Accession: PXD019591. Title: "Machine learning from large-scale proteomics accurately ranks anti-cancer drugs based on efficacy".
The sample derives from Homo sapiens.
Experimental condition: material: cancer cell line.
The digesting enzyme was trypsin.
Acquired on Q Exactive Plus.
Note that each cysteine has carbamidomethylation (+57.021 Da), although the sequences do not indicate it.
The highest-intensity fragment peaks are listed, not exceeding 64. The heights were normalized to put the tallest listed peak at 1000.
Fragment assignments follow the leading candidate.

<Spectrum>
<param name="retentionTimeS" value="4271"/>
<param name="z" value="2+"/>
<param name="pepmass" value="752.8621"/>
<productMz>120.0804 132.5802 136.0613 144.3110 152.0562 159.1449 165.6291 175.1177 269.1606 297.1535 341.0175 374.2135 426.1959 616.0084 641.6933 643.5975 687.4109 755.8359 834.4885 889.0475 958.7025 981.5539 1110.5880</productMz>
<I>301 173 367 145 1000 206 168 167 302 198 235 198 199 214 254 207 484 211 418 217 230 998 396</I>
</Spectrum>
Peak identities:
175.1177: y1 +R
374.2135: y3 +AQ
687.4109: y6 +TVL
834.4885: y7 +F
981.5539: y8 +F
1110.5880: y9 +E
297.1535: b3-H3PO4
426.1959: b4-H3PO4
120.0804: immonium F
Best match: NS(+79.97)LEFFTVLAQR
Estimated probability: 99%
Elemental formula: C65H102N17O22P
Calculated mass: 1503.7123 Da
Precursor error: -1.8 ppm
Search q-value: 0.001
Precursor neutral mass: 1503.710 Da
Order taken from the database: N1-L3, T7-L9, A10-Q11